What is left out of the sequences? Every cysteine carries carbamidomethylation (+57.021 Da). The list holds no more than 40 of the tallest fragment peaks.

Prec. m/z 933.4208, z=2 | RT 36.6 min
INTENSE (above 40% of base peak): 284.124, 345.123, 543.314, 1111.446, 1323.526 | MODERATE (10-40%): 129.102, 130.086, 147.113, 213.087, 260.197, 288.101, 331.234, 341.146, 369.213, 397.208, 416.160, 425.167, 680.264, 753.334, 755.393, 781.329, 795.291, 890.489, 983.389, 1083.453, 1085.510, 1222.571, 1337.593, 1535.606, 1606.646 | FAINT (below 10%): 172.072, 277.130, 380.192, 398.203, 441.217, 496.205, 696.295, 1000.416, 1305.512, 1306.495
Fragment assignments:
129.102  y(1)-18
130.086  y(1)-17
147.113  y(1)
172.072  int NG
213.087  int PD
260.197  y(2)
284.124  int PDA
288.101  b(2)
331.234  y(3)
341.146  int DQP
345.123  b(3)
397.208  int PDAI
416.160  b(4)
425.167  int PDPD
496.205  int PDPDA
543.314  y(5)
753.334  a(7)
755.393  y(7)
781.329  b(7)
983.389  b(9)
1083.453  a(10)
1085.510  y(10)
1111.446  b(10)
1222.571  y(11)
1305.512  b(12)-18
1306.495  b(12)-17
1323.526  b(12)
1337.593  y(12)
1535.606  b(14)
1606.646  b(15)
Best match: [+42.0106]-MNGALDHSDQPDPDAIK
Posterior probability: 99%
Modified residues: acetylation on the N-terminus | Chemical formula: C77H120N22O30S | Theoretical neutral mass: 1864.8261 Da | Error: +0.5 ppm | From protein: CUGBP Elav-like family member 2 (CELF2, O95319) | Organism: Homo sapiens | Order not shown by the fragments: M1-N2, S8-D9, P11-D12, P13-D14

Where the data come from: organism=Homo sapiens. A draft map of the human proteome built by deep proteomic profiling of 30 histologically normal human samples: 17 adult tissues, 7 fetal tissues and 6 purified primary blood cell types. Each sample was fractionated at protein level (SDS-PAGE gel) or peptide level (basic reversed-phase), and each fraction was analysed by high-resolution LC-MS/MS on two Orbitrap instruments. The protease here was trypsin. Fragmentation = HCD.